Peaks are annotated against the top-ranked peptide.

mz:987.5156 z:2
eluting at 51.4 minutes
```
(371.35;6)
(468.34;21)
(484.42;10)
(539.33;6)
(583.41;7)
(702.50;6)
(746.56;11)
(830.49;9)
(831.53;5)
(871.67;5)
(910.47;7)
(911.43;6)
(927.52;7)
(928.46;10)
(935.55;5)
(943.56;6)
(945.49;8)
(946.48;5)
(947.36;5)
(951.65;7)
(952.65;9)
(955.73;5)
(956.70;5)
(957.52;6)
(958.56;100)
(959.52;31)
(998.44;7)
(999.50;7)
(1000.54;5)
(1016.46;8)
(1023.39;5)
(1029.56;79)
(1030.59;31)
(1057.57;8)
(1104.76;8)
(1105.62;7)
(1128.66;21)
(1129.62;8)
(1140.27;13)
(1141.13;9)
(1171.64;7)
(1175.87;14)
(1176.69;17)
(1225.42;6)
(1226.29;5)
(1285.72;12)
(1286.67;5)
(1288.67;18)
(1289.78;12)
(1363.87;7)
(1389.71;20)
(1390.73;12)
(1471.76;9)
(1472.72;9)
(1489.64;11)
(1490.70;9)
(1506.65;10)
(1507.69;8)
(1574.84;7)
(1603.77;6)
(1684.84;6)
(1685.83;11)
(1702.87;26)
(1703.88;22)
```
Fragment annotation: 371.35 (y3) | 484.42 (y4) | 583.41 (y5) | 746.56 (y6) | 927.52 (b9-H2O) | 928.46 (b9-NH3) | 945.49 (b9) | 946.48 (b9 isotope) | 958.56 (y8) | 959.52 (y8 isotope) | 998.44 (b10-H2O) | 999.50 (b10-NH3) | 1000.54 (b10-NH3 isotope) | 1016.46 (b10) | 1029.56 (y9) | 1030.59 (y9 isotope) | 1128.66 (y10) | 1129.62 (y10 isotope) | 1288.67 (y11) | 1289.78 (y11 isotope) | 1389.71 (y12) | 1390.73 (y12 isotope) | 1574.84 (y14) | 1603.77 (b15) | 1684.84 (b16-H2O) | 1685.83 (b16-NH3) | 1702.87 (b16) | 1703.88 (b16 isotope)
Suggested sequence: TLNAGQTC[Carbamidomethyl]VAPDYVLVPR 90%
Chemical formula: C86H140N24O27S | Precursor error: +6.4 ppm | Explained intensity: 63% | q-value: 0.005 | Neutral mass: 1973.017 Da

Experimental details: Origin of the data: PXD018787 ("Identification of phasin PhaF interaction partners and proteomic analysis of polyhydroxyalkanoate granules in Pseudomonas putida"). Origin (species): Pseudomonas putida KT2440. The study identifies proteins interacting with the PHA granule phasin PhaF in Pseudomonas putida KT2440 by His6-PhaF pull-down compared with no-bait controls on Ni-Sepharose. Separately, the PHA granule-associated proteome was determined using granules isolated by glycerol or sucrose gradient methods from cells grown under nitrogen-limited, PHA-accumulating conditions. Conditions of this sample: strain: KT2440; material: PHA granules; medium: M63 nitrogen-limited minimal medium with 15 mM sodium octanoate; time: 24 hours; extract: sucrose gradient granule isolation. Digest: trypsin. Fragmentation was carried out by CID, with LTQ Orbitrap Velos as the instrument. Expect fragment mass errors of up to 0.5 m/z.